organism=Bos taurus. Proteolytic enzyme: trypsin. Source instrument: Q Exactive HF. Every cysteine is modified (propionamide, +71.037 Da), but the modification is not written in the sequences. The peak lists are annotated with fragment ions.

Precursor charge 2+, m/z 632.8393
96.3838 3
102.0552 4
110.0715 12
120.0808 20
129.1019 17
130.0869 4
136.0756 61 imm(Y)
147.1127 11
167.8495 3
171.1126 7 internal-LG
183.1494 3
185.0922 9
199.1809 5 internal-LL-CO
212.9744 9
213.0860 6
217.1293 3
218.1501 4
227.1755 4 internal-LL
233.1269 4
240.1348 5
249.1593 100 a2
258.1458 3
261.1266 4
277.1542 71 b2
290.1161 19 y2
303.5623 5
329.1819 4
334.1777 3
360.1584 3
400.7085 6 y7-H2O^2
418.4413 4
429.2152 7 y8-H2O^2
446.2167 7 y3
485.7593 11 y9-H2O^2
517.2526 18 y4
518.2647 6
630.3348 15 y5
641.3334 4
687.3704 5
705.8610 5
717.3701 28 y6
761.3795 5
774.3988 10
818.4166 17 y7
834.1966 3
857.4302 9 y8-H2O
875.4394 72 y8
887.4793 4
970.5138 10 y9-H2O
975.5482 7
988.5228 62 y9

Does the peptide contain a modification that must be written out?
None to report.

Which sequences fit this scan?
YLLGTSLARPC
Confidence: 0.99

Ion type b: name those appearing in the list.
b2.